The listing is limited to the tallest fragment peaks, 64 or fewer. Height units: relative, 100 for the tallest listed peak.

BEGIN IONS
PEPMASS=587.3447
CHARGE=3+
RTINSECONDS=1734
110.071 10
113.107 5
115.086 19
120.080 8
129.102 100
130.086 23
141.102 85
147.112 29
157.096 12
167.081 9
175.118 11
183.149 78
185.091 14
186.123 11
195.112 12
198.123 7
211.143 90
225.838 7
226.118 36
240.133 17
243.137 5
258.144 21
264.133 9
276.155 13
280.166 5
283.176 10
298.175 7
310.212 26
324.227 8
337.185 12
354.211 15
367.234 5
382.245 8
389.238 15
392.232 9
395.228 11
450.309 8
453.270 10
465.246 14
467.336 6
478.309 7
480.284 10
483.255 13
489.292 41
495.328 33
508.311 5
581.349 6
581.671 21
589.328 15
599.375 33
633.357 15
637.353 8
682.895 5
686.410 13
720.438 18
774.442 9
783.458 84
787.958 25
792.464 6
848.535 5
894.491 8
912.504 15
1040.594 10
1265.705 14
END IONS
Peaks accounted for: y1-H2O at 129.10, y1-NH3 at 130.09, y1 at 147.11, int(PS-CO) at 157.10, int(PS-H2O) at 167.08, int(PI-CO) at 183.15, int(PS) at 185.09, b1 at 186.12, int(PQ-CO) at 198.12, int(PI) at 211.14, int(PQ) at 226.12, y2-H2O at 258.14, y2 at 276.16, int(SPL-H2O) at 280.17, b2 at 283.18, int(SPL) at 298.18, int(PIV) at 310.21, int(PLL) at 324.23, int(PQK) at 354.21, y3 at 389.24, y7++ at 392.23, int(PSPL) at 395.23, int(PLLE) at 453.27, a4 at 467.34, b8-H2O++ at 480.28, int(PQKE) at 483.26, b8++ at 489.29, b4 at 495.33, int(PSPLL) at 508.31, prec-H2O+++ at 581.35, prec-NH3+++ at 581.67, y5 at 599.38, y11++ at 633.36, int(PSPLLE) at 637.35, y12++ at 682.90, y6 at 686.41, b6 at 720.44, y7 at 783.46, y14++ at 787.96, b7 at 848.54, y8-H2O at 894.49, y8 at 912.50, y9 at 1040.59, y11 at 1265.71
Putative IDs: {"(cam)-KPIVPQKEPSPLLEK": "toss-up, 45%", "K(cam)PIVPQKEPSPLLEK": "toss-up, 45%"}
The fragments leave the site open.
Source protein: Protein polybromo-1 (PBRM1, Q86U86); Location: 1293-1307; Neutral mass: 1759.012 Da

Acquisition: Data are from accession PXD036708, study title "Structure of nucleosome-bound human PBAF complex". The biological material was derived from Homo sapiens. Conditions of this sample: strain: Expi293F; material: purified recombinant PBAF complex bound to acetylated nucleosome; treatment: DSS cross-linking with ADP-BeF3. The proteins had been digested by trypsin. These are HCD spectra acquired on Q Exactive.